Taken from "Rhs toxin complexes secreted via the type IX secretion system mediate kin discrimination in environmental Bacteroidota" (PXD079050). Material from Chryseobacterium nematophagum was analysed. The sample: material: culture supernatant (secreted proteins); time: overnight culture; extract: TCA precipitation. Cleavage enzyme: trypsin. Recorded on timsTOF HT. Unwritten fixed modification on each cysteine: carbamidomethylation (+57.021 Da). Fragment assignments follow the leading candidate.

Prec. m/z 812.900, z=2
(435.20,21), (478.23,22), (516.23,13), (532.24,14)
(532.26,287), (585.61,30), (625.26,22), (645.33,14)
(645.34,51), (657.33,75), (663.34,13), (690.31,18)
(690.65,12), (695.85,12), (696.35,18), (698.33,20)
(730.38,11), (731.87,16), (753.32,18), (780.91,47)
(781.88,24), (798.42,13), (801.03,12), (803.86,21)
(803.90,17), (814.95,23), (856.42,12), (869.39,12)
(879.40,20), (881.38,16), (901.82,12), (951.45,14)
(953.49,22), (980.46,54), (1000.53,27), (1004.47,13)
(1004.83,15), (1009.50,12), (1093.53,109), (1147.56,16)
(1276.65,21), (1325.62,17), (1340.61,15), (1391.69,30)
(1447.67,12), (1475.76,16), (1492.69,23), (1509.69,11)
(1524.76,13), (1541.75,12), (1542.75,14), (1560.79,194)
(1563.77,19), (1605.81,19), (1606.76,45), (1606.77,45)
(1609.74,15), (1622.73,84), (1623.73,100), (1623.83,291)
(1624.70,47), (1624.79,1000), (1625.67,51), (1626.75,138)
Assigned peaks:
| m/z | ion |
|---|---|
| 435.20 | y3 |
| 532.26 | y4 |
| 645.34 | y5 |
| 1000.53 | y8 |
| 1147.56 | y9 |
| 695.85 | y11++ |
| 478.23 | b4 |
| 625.26 | b5 |
| 753.32 | b6 |
| 881.38 | b7 |
| 980.46 | b8 |
| 1093.53 | b9 |
| 803.90 | precursor-H2O++ |
| 1624.79 | precursor |
| 696.35 | y11++ iso1 |
Best candidate: YADKM[Oxidation]QQVIPCQK
Match confidence: 99%
Also possible: none
PTMs: oxidation on M5
Matched intensity: 49%
Cleavages seen: 8 of 12
Order not fixed by the main ion series: Y1-A2, D3-K4, C11-K13